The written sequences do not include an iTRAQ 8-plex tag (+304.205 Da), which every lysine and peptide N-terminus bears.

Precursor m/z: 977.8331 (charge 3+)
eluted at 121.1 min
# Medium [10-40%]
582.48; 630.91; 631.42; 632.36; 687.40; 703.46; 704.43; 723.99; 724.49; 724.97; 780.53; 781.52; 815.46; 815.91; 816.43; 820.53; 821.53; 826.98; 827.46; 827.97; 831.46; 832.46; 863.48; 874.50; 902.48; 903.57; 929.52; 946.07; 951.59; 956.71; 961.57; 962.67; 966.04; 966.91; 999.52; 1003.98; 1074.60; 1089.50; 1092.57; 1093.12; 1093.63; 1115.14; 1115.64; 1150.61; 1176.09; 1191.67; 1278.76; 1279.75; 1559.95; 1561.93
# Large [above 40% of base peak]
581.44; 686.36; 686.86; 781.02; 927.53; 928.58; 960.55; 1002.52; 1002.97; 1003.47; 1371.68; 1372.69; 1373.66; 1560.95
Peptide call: YIPGANLGTSPALPGDEAAGAADLDNR as its M+1 isotope
Posterior probability: 45%
Also possible: YIPGAN[+0.9840]LGTSPALPGDEAAGAADLDNR (20%)
Neutral mass: 2930.477 Da (M+1 peak)
Marked peaks under the best match: y5 (632.36), y6 (703.46), y8 (831.46), y9 (902.48), y14 (1371.68), y14^2+ (686.36), y17^2+ (826.98), b2 (581.44), b9 (1191.67), b10 (1278.76), b13 (1559.95), b13^2+ (780.53), b2 isotope (582.48), y6 isotope (704.43), y8 isotope (832.46), b10 isotope (1279.75), y14 isotope (1372.69)

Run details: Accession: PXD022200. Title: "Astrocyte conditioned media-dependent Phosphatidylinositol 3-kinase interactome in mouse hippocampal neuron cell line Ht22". Species: Mus musculus. Sample conditions: strain: Ht22; material: cells; extract: PI3K p85 immunoprecipitate; mixed channels: astrocyte conditioned media x3, cell-free media x3, blocking-peptide negative control. Proteolysis was carried out with trypsin. Which instrument and fragmentation? Orbitrap Fusion and CID. Fragments were measured at unit resolution, so match them within 0.5 m/z.